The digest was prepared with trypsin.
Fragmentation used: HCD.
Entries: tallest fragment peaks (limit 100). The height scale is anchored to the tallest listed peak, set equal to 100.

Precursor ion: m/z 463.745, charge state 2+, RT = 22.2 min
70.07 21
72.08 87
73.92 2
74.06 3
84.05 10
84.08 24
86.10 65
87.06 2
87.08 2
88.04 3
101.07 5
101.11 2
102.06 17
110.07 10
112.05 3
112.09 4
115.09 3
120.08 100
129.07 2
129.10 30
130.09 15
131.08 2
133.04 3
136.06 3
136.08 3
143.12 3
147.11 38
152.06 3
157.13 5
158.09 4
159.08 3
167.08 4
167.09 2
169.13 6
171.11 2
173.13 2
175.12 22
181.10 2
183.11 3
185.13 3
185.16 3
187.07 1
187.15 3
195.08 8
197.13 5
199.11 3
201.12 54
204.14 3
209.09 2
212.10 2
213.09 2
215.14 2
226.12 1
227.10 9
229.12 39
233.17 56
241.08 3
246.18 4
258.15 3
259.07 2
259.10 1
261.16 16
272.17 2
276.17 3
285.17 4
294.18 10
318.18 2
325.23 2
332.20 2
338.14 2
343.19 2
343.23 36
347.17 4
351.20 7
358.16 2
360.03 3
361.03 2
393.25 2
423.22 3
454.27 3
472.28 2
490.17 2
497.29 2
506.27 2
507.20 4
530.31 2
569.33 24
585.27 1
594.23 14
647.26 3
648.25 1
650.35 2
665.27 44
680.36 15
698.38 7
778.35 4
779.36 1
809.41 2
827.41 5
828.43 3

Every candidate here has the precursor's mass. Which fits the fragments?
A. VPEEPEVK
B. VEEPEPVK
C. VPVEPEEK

Pick B, VEEPEPVK. b and y ions matched to peaks: 5 for A, 10 for B and 3 for C.

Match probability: 0.99
Matched peaks:
ion	m/z
imm(P)	70.07
imm(V)	72.08
imm(E-H2O)	84.05
imm(K-NH3)	84.08
imm(K)	101.11
imm(E)	102.06
y1-H2O	129.10
y1-NH3	130.09
y1	147.11
a2	201.12
b2	229.12
y2	246.18
y5++	285.17
y3-H2O	325.23
y3	343.23
b3	358.16
int. PEPV	423.22
y4-H2O	454.27
y4	472.28
y5	569.33
y6-H2O	680.36
y6	698.38
y7-H2O	809.41
y7	827.41